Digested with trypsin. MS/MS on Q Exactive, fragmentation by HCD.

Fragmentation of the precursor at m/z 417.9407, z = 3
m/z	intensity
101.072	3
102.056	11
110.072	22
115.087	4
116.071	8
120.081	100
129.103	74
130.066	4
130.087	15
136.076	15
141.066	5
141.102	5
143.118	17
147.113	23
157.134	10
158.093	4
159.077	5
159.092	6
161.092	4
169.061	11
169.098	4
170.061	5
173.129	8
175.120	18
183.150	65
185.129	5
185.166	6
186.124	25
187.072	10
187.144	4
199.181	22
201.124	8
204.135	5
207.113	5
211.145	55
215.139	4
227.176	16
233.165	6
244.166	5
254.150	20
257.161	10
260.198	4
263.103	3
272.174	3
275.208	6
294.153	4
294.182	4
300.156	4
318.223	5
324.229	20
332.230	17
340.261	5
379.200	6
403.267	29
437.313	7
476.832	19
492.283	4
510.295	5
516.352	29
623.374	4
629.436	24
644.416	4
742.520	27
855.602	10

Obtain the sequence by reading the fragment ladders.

The precursor at m/z 417.9407 with charge 3+ has a neutral mass of 1250.800 Da.

The y-ion series, read from the C-terminus, with a start of 19.018 (water plus a proton):
y1 147.113: +128.095 = K
y2 275.208: +128.095 = K
y3 332.230: +57.022 = G
y4 403.267: +71.037 = A
y5 516.352: +113.085 = L/I
y6 629.436: +113.084 = L/I
y7 742.520: +113.084 = L/I
y8 855.602: +113.082 = L/I
Difference between MH+ and the last y ion: 396.21 = residues left unassigned

b ions, from the N-terminus, starting at a proton (1.007):
b ion 187.072: +186.065 = a gap consistent with W, or A + D, or E + G
b ion 300.156: +113.084 = L/I
b ion 510.295: +210.139 = a gap consistent with L/I + P
b ion 623.374: +113.079 = L/I

b 300.156 plus y 855.602 differs from the neutral mass plus two protons by 97.06 = P

The steps fix [gap 186.065]LPLLLLAGKK, where a mass stands for residues that they leave open. Each L may be isoleucine.

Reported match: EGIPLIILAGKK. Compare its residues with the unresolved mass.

EG accounts for the 186.065 gap (calc. 186.064).
The whole peptide comes to 1250.796 Da, against 1250.800 measured.

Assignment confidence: firm, 99%
Annotated peaks: {"a(1)": 102.056, "y(1)-18": 129.103, "y(1)-17": 130.087, "y(1)": 147.113, "a(2)": 159.077, "b(2)-18": 169.061, "b(2)": 187.072, "internal-AGK": 257.161, "y(2)": 275.208, "b(3)": 300.156, "y(9)^3+": 318.223, "internal-IPL": 324.229, "y(3)": 332.230, "internal-LII": 340.261, "b(4)-18": 379.200, "y(4)": 403.267, "internal-IPLI": 437.313, "y(9)^2+": 476.832, "b(5)-18": 492.283, "b(5)": 510.295, "y(5)": 516.352, "b(6)": 623.374, "y(6)": 629.436, "y(7)": 742.520, "y(8)": 855.602}